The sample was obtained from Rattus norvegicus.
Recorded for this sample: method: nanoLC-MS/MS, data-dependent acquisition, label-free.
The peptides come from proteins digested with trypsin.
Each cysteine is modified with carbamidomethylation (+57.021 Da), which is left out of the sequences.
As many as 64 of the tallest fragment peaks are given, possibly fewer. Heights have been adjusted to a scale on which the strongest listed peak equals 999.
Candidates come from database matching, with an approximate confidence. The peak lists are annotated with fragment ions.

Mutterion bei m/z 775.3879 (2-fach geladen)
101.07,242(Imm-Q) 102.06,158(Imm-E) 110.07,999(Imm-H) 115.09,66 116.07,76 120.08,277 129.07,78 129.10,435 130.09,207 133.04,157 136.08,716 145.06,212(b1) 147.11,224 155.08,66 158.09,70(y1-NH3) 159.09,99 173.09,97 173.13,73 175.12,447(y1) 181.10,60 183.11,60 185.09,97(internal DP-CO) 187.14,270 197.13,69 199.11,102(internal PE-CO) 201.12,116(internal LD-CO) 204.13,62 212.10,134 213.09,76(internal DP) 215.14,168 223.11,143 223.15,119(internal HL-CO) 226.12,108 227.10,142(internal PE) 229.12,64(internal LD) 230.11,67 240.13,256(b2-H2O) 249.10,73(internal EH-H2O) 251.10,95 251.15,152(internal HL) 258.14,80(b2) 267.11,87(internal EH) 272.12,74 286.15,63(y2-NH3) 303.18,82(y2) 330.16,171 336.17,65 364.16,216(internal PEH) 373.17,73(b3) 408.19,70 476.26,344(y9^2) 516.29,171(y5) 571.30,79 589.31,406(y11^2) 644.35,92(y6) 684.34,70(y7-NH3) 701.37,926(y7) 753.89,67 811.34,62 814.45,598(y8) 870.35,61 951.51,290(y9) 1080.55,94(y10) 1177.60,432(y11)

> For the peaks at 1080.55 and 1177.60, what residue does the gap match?
Gap of 97.05 observed, consistent with residue mass 97.05 for proline (P).

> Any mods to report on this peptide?
Yes, this peptide carries carbamylation on the N-terminus.

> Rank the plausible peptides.
(+43.01)-TLDPEHLGQGGVQR - 90%

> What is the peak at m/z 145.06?
At m/z 145.06 the ion is b1, which denotes the first residue (T), charge 1+.

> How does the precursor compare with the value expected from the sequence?
The calculated value is m/z 775.3895, and the resulting error is -2.1 ppm.

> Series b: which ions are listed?
b1, b2 and b3.

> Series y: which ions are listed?
y1, y2, y5, y6, y7, y8, y9, y10 and y11.